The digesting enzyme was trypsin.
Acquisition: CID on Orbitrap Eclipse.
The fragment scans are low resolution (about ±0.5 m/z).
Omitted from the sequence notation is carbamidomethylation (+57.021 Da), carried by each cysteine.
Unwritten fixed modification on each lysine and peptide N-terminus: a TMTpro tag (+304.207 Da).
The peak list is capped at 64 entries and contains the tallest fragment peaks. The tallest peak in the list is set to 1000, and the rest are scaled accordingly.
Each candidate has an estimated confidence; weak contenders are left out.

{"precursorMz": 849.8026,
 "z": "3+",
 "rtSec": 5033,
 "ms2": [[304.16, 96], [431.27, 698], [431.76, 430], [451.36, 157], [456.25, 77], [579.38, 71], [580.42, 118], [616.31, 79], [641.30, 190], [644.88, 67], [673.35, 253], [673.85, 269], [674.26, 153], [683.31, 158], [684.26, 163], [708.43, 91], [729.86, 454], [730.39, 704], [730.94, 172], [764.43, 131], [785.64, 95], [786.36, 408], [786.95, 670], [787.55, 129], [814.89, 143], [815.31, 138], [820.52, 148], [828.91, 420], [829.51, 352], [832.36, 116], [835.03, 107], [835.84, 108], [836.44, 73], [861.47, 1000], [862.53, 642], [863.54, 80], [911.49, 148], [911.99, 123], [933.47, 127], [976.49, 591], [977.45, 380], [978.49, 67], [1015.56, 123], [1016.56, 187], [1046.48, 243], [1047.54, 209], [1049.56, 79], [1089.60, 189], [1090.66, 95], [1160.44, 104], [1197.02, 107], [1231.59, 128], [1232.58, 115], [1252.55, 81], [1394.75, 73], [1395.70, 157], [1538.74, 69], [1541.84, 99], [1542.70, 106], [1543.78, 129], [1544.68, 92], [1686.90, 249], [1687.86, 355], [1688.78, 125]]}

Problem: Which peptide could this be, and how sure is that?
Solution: SQNEGLLGGAGGLLDPPSEK (firm)

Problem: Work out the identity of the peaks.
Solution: 431.27 (y5(2+)), 451.36 (y1), 580.42 (y2), 644.88 (b11(2+)), 673.85 (b12(2+)), 730.39 (b13(2+)), 764.43 (y4), 786.36 (b14(2+)), 820.52 (b5), 835.03 (b15-H2O(2+)), 861.47 (y5), 862.53 (y5 iso1), 933.47 (b6), 976.49 (y6), 977.45 (y6 iso1), 1046.48 (b7), 1089.60 (y7), 1090.66 (y7 iso1), 1231.59 (b10), 1232.58 (b10 iso1), 1686.90 (b15)

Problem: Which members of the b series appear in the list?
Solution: b5, b6, b7, b10, b11, b12, b13, b14 and b15.